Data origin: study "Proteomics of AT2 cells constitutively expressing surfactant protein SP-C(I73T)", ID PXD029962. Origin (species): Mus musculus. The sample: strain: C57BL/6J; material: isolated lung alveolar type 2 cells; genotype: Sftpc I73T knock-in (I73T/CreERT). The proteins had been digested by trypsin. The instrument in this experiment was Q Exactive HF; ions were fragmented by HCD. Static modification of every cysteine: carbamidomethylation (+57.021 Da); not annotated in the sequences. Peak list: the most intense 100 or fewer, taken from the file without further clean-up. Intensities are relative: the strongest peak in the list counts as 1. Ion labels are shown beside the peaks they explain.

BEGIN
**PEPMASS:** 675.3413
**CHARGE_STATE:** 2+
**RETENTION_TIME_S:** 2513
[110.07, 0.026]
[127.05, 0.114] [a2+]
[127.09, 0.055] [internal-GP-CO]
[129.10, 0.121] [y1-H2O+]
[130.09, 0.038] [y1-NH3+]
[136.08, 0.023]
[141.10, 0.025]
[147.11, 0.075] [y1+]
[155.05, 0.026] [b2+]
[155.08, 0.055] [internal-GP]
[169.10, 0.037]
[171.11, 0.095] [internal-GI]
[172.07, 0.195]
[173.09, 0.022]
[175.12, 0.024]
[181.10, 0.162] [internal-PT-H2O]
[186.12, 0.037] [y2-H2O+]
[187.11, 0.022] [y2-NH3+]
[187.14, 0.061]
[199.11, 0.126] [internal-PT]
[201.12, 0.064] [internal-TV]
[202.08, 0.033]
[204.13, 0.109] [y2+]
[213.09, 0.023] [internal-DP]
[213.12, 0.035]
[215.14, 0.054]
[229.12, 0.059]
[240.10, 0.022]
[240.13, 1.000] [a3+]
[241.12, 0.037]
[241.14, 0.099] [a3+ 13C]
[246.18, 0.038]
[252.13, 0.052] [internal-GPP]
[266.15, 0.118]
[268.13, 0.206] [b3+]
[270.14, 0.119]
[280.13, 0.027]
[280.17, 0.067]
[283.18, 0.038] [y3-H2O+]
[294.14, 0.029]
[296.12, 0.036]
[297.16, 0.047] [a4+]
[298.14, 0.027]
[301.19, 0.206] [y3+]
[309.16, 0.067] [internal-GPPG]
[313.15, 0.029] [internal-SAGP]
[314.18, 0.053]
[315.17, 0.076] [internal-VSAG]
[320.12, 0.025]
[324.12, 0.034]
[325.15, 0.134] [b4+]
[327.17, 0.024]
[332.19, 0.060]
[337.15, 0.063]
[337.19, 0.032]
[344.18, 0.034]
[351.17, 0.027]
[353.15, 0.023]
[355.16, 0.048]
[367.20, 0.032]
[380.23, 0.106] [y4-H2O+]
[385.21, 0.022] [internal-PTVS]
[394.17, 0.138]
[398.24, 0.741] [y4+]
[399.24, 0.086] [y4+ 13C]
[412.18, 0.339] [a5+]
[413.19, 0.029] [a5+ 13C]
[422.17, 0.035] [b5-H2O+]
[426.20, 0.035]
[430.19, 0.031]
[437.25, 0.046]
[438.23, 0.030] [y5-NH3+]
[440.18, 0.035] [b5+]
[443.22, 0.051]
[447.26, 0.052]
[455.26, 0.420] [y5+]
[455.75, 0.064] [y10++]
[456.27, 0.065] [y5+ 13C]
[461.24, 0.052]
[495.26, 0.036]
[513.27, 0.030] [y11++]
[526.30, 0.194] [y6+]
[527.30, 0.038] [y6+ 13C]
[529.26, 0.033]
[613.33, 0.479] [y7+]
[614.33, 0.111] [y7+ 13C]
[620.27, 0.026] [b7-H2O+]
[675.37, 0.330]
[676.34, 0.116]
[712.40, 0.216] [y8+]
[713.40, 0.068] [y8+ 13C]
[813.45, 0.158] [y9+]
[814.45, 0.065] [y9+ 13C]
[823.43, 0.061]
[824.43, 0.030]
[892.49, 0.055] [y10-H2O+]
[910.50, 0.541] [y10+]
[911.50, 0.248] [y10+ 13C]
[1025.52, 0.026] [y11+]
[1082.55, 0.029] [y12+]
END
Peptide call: N(-nh3)GIGDPTVSAGPPGK
Certainty: 50%